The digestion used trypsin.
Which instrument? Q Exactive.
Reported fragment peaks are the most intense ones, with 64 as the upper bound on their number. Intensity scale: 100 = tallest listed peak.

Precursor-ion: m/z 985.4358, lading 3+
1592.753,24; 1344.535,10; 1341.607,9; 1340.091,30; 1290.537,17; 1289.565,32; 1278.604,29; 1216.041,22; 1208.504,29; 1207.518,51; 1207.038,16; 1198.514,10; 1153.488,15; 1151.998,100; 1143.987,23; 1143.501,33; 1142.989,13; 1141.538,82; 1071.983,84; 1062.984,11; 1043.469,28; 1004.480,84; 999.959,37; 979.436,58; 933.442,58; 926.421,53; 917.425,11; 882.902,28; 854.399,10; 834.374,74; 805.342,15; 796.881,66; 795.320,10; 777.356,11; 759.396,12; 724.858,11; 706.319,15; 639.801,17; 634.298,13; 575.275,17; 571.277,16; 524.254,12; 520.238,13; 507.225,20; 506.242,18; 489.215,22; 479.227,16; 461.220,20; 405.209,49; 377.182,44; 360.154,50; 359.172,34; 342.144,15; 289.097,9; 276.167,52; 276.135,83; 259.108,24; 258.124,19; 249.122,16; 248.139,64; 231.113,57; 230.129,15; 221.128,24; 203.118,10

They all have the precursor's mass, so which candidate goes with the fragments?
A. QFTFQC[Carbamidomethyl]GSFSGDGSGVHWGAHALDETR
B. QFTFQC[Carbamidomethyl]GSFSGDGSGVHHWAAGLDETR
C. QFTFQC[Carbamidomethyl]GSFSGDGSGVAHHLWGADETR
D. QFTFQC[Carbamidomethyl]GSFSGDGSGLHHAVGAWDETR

Answer: D
Matched b and y fragment ions: 19 for A, 19 for B, 20 for C and 28 for D.

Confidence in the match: 0.99
Peak assignments: 221.128 int. FT-CO, 231.113 int. FT-H2O, 248.139 a2, 249.122 int. FT, 258.124 b2-H2O, 259.108 b2-NH3, 276.135 b2, 276.167 y2, 289.097 int. QC[Carbamidomethyl], 359.172 b3-H2O, 360.154 b3-NH3, 377.182 b3, 405.209 y3, 506.242 b4-H2O, 507.225 b4-NH3, 520.238 y4, 524.254 b4, 571.277 y10(2+), 634.298 b5-H2O, 639.801 y11(2+), 706.319 y5, 724.858 y13(2+), 777.356 y6, 795.320 b6-NH3, 796.881 y15(2+), 834.374 y7, 854.399 y16(2+), 882.902 y17(2+), 917.425 y18-H2O(2+), 926.421 y18(2+), 933.442 y8, 979.436 precursor-H2O(3+), 999.959 y19(2+), 1004.480 y9, 1043.469 y20(2+), 1062.984 y21-H2O(2+), 1071.983 y21(2+), 1141.538 y10, 1142.989 y22-H2O(2+), 1143.501 y22-NH3(2+), 1151.998 y22(2+), 1207.038 y23-H2O(2+), 1207.518 y23-NH3(2+), 1216.041 y23(2+), 1278.604 y11, 1289.565 y24(2+), 1340.091 b25(2+), 1344.535 b12-H2O, 1592.753 y15